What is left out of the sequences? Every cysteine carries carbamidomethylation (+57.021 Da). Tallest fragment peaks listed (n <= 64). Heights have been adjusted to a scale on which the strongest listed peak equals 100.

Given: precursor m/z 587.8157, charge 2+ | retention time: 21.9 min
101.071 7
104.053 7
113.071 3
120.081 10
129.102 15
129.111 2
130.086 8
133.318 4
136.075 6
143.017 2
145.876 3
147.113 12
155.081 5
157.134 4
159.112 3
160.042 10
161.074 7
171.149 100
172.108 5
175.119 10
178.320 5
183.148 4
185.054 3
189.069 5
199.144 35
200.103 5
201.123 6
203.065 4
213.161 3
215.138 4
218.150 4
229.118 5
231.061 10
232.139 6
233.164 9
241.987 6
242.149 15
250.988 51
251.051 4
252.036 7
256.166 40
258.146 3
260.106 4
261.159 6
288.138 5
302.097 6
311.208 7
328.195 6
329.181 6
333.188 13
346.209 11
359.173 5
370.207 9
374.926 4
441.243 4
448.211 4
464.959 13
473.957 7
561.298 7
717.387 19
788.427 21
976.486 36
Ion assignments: a2 at 171.149, b3 at 256.166, y10 at 976.486, b2 at 199.144, y8 at 788.427, y7 at 717.387, y3 at 333.188, y1 at 175.119, y5 at 561.298, imm(M) at 104.053, internal GM-28 at 161.074, internal LD-28 at 201.123, internal VGM at 288.138, internal GM at 189.069, internal VGMA at 359.173, internal LD at 229.118, internal GMA at 260.106, y4 at 448.211, internal DS at 203.065, internal VL at 213.161, internal DS-18 at 185.054
Shortlist:
* VVGMAGVLDSAR 0.99
Chemical formula: C49H87N15O16S
Calculated monoisotopic mass: 1173.6176 Da
Error: -0.6 ppm
Share of listed intensity explained: 52%
Bonds covered: 8 of 11

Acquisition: Protease for the digest: trypsin. Source instrument: Orbitrap Fusion Lumos.